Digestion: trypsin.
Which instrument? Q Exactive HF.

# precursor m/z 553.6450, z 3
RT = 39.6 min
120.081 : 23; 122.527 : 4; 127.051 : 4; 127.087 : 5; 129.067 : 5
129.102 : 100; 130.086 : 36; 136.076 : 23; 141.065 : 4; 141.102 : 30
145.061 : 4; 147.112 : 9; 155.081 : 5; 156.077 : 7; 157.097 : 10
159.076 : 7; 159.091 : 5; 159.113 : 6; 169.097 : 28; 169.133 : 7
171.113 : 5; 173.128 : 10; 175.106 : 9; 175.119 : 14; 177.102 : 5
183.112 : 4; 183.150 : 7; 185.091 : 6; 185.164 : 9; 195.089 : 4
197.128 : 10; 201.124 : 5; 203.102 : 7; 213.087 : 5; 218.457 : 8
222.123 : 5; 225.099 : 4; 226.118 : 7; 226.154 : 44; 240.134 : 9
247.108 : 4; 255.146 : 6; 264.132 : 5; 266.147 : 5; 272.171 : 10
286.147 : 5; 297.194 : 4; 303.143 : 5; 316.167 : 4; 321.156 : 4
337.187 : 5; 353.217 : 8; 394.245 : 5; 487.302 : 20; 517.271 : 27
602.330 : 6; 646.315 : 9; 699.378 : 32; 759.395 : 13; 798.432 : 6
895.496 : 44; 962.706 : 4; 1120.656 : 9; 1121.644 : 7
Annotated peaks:
175.119: y1
487.302: y4
602.330: y5
699.378: y6
798.432: y7
895.496: y8
1120.656: y10
203.102: b2
286.147: y2-NH3
185.091: b2-H2O
175.106: a2
240.134: APA internal
297.194: APK internal
337.187: PAPA internal
394.245: PAPK internal
Candidate: TTPAPAPKPVPDLAQR
Confidence in the match: firm
Modified residues: none; Elemental formula: C74H123N21O22; Theoretical neutral mass: 1657.9152 Da; Mass error: -1.2 ppm; Intensity explained: 24%; Neutral mass: 1657.913 Da; Residues whose order the peaks leave open: P3-A6, P7-K8, L13-Q15